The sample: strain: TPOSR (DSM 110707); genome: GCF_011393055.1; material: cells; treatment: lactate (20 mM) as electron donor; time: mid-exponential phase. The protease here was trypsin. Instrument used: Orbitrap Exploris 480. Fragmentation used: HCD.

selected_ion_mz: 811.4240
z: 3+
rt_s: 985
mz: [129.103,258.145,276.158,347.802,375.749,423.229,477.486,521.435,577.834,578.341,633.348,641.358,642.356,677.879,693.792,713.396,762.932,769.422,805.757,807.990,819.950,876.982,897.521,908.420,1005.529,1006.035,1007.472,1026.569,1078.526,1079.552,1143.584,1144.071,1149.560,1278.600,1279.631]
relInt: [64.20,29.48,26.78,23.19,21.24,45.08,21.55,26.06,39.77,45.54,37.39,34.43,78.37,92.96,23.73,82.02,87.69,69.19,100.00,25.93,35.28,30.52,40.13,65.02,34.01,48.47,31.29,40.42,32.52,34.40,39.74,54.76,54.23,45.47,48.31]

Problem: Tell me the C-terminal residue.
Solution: That is lysine (K).

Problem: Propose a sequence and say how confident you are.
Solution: RIEEIQKEKEAAVNNQEFEK
Confidence: confident, 99%
Other possibilities: nothing close

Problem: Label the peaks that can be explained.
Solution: 129.103 y1-H2O, 258.145 y2-H2O, 276.158 y2, 423.229 y3, 577.834 b9²⁺, 578.341 b9²⁺ M+1, 633.348 b10-H2O²⁺, 641.358 b5, 642.356 b10²⁺, 677.879 b11²⁺, 713.396 b12²⁺, 762.932 b13²⁺, 769.422 b6, 805.757 precursor-NH3³⁺, 819.950 b14²⁺, 876.982 b15²⁺, 897.521 b7, 908.420 y7, 1005.529 b17²⁺, 1006.035 b17²⁺ M+1, 1007.472 y8, 1026.569 b8, 1078.526 y9, 1143.584 b19²⁺, 1149.560 y10, 1278.600 y11

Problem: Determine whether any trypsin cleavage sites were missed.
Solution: 3 found, after R1, K7 and K9.

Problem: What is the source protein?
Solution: ATP-dependent Clp protease ATP-binding subunit ClpC (SAMN02745219_02750, A0A1M6JZ95, Desulfofundulus thermosubterraneus), residues 424 to 443.

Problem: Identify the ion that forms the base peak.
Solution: The ion observed at m/z 805.757 is precursor-NH3³⁺. It represents the whole peptide after loss of ammonia.